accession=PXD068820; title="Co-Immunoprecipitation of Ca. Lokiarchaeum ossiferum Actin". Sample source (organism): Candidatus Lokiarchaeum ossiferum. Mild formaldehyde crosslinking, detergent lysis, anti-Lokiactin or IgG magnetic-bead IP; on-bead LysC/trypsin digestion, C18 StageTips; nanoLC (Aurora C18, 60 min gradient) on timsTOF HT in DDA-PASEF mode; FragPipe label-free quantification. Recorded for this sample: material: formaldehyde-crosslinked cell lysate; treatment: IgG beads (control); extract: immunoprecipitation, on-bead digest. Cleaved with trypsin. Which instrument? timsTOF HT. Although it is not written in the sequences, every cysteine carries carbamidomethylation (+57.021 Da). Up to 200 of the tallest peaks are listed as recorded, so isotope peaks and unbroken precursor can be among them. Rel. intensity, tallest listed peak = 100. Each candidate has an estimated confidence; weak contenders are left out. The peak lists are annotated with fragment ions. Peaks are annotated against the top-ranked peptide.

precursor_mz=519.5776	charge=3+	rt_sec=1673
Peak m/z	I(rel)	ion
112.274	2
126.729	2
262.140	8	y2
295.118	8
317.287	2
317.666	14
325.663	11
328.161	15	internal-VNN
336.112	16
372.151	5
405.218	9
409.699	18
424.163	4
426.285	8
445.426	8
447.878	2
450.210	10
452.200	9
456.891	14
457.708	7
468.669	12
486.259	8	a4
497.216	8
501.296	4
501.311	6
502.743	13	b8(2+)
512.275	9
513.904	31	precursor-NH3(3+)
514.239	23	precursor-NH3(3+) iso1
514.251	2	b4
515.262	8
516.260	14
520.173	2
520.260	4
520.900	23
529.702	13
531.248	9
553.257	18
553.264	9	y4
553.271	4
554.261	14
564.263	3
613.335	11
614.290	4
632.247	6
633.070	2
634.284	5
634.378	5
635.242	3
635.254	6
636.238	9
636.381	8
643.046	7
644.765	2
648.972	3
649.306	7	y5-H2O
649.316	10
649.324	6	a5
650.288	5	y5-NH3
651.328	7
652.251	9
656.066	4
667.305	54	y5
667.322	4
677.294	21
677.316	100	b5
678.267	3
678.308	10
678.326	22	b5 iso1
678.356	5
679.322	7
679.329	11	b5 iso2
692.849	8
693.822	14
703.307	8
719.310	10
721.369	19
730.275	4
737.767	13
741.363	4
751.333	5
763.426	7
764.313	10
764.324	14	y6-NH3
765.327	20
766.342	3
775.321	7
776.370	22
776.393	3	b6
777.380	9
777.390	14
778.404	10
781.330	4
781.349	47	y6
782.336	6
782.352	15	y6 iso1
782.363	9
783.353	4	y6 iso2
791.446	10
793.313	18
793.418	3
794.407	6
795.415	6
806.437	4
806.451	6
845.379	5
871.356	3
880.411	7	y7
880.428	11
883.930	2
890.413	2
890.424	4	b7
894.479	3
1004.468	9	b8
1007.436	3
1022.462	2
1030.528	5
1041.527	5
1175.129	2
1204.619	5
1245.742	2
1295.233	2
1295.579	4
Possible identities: {"NRGWYVNNYQDK": 0.90}
Mods: none
Chemical formula: C69H97N21O21
Monoisotopic mass: 1555.7168 Da
Error: -3.7 ppm
From protein: Chromosome partition protein Smc (NEF87_002809, A0ABY6HSN6)
Location: 215-226
Taxon: Candidatus Lokiarchaeum
Precursor neutral mass: 1555.711 Da
Order taken from the database: N1-W4, Y9-Q10, D11-K12